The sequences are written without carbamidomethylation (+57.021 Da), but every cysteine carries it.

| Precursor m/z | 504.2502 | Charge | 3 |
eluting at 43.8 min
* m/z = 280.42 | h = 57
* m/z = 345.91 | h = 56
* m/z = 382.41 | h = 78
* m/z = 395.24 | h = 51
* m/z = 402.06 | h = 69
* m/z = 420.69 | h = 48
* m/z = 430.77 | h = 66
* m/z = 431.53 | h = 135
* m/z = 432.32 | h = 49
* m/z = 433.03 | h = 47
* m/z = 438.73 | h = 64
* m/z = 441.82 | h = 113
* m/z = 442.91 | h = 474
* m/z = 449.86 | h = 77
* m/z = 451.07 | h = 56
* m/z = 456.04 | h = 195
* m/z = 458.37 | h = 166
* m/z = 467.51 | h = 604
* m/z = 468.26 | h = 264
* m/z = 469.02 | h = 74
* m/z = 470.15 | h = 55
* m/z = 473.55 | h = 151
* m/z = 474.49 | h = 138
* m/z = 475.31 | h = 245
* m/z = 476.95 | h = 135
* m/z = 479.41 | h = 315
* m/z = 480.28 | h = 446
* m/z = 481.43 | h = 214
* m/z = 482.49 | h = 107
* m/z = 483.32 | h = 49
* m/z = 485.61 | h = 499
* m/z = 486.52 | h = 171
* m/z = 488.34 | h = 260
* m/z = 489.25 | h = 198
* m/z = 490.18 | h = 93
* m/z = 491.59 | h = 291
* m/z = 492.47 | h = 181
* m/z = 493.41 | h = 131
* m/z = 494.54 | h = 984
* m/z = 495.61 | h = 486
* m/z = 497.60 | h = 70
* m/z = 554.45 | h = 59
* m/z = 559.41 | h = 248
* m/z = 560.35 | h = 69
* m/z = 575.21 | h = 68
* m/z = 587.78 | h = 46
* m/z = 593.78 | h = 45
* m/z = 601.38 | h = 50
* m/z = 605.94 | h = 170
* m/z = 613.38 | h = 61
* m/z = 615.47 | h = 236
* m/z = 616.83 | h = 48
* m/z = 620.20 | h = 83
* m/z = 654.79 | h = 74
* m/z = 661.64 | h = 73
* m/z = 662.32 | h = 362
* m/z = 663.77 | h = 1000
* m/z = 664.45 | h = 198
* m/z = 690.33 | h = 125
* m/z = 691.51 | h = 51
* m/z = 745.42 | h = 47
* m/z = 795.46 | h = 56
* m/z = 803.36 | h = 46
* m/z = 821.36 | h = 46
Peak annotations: 431.53 [y3], 442.91 [y11(3+)], 476.95 [b8(2+)], 488.34 [y4], 559.41 [y5], 560.35 [y5 iso1], 615.47 [y10(2+)], 663.77 [y11(2+)], 690.33 [y6], 691.51 [y6 iso1], 821.36 [b7]
Candidate: SPPHCELMAGHLR(+6)
Probability correct: 99%
PTMs: a heavy SILAC label on R13
Formula: C57[13C]6H101N21O18S2
Calculated mass: 1509.7276 Da
Share of listed intensity explained: 25%
Cleavages seen: 6 of 12
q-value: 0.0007
Protein match: Calcium homeostasis endoplasmic reticulum protein (Cherp, Q8CGZ0)
Protein positions: 186-198
Taxon: Mus musculus
Observed mass: 1509.729 Da

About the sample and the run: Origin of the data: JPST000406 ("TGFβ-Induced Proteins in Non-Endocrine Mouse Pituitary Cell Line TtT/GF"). Species of origin: Mus musculus. Sample conditions: strain: TtT/GF; material: cultured cells; silac mix: vehicle (light) and TGFβ (heavy); fraction: fraction 15. Proteins were digested with trypsin. Acquisition was done on LTQ Orbitrap. Expect fragment mass errors of up to 0.5 m/z.